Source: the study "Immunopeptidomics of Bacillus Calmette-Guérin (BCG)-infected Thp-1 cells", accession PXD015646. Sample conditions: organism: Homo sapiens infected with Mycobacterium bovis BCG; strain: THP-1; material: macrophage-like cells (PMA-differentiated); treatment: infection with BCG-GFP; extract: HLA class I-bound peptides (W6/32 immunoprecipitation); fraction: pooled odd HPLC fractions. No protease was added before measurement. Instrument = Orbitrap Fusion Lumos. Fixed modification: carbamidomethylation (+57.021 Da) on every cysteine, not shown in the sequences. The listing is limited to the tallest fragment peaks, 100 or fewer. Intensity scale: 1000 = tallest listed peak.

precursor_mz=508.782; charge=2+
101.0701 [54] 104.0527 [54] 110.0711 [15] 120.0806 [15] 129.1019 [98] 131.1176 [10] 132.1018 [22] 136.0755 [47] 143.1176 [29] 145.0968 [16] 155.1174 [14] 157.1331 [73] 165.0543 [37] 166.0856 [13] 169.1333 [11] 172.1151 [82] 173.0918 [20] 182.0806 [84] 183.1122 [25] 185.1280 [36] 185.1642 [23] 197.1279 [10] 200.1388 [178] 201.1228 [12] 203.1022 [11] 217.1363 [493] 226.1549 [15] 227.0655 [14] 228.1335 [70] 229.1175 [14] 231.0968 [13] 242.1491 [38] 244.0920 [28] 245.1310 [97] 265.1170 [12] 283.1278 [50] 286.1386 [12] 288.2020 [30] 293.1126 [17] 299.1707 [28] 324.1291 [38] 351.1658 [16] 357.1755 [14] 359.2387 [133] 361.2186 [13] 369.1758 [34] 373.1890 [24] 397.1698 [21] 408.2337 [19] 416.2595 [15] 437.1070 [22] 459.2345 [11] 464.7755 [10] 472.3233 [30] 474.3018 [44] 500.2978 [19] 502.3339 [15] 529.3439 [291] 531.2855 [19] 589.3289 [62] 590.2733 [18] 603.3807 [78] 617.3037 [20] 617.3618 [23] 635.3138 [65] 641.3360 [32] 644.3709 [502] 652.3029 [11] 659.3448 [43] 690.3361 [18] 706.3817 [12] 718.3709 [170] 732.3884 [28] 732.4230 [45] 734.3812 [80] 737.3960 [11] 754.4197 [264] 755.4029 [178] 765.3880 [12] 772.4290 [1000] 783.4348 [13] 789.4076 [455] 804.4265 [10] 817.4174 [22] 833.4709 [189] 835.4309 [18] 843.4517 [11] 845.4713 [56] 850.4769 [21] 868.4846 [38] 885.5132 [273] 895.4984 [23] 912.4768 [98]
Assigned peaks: 132.1018 y1 +L; 288.2020 y2 +R; 359.2387 y3 +A; 472.3233 y4 +I; 529.3439 y5 +G; 644.3709 y6 +D; 772.4290 y7 +Q; 885.5132 y8 +L; 245.1310 b2 +ML; 373.1890 b3 +Q; 754.4197 y7-H2O; 755.4029 y7-NH3; 868.4846 y8-NH3; 217.1363 a2; 157.1331 int(IA-CO); 185.1280 int(IA); 242.1491 int(LQ); 244.0920 int(QD); 286.1386 int(DGI); 357.1755 int(LQD); 101.0701 Q immonium; 104.0527 M immonium
Best hit: MLQDGIARL (near certain, 99%)
Elemental formula: C43H77N13O13S | Calculated mass: 1015.5485 Da | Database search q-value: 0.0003 | Observed mass: 1015.549 Da | Order not shown by the fragments: none